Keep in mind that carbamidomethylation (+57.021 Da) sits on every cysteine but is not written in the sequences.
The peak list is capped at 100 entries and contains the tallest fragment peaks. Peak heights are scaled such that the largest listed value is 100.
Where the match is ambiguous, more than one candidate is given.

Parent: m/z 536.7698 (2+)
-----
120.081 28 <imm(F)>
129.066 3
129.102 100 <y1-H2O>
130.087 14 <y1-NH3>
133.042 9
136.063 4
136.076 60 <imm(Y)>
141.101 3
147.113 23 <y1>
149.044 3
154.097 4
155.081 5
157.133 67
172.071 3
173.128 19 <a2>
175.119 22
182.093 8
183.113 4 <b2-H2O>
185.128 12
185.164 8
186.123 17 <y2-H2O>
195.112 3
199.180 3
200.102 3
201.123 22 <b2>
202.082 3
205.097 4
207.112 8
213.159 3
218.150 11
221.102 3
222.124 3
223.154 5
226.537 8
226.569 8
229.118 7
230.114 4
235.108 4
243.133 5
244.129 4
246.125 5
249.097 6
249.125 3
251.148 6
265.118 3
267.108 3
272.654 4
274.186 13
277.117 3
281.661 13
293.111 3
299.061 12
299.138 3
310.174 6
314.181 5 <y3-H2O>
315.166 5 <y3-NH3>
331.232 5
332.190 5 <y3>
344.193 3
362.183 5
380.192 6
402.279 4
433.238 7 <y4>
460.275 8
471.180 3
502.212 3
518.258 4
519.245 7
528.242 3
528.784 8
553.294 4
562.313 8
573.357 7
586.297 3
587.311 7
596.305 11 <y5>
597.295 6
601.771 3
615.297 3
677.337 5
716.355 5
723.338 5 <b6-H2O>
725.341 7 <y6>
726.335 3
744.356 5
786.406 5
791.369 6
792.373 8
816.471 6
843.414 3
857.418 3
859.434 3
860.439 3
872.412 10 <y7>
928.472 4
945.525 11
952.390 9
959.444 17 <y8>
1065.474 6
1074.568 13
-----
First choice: ISFEYTQGK, probability 0.99
Chemical formula: C49H73N11O16 | Calculated monoisotopic mass: 1071.5237 Da | Mass error: +1.3 ppm | Protein match: Flagellar hook protein FlgE (Ferpe_0033, H9U9K2) | Position in protein: 425-433 | Observed mass: 1071.525 Da | Stretches of unproven order: Q7-G8

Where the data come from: The biological material was derived from Fervidobacterium pennivorans DSM 9078. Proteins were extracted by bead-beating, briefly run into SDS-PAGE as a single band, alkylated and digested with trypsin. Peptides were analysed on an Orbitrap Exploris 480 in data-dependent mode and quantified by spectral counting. Digestion: trypsin. The experiment used Orbitrap Exploris 480 as its mass spectrometer.